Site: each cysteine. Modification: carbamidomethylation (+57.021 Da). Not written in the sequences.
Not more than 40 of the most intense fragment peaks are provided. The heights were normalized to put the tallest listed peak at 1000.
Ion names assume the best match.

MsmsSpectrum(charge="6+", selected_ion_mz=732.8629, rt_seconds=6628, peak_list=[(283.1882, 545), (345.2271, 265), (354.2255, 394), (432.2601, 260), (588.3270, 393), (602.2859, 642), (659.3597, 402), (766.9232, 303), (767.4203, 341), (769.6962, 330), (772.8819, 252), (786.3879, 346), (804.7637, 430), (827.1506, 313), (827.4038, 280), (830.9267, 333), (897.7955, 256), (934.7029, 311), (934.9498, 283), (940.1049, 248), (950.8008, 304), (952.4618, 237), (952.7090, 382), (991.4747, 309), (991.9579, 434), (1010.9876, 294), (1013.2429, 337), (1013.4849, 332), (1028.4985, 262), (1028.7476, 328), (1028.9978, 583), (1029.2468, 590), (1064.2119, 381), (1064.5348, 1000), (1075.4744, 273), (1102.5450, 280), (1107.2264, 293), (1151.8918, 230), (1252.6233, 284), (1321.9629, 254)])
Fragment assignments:
345.23 z3
432.26 z4
1075.47 z9
602.29 z10²⁺
772.88 z13²⁺
991.96 z16²⁺
283.19 c2
354.23 c3
588.33 c5
659.36 c6
1252.62 c10
1064.21 c27³⁺
Putative peptide: KHAAYAWPFYKPVDVEALGLHDYCDIIKHPM[Oxidation]DM[Oxidation]STIK - 0.90
Modifications: oxidation on M31 and oxidation on M33 | Formula: C201H299N49O56S3 | Theoretical neutral mass: 4391.1217 Da | Precursor error: +2.7 ppm | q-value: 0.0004 | Source protein: Bromodomain-containing protein 4 (BRD4, O60885) | Protein's organism: Homo sapiens | Order not fixed by the main ion series: K1-H2, A4-Y5, W7-Y10, K11-H21, D22-C24, D25-I27, H29-M33, T35-K37

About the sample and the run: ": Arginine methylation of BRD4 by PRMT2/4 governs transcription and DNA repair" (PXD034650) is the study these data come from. The sample under study is from Homo sapiens. Experimental condition: strain: HEK293T; material: Myc-BRD4 immunoprecipitate gel band; genotype: overexpression of Myc-BRD4. Enzyme used for proteolysis: trypsin. Instrument used: Orbitrap Fusion Lumos. Fragmentation used: ETD.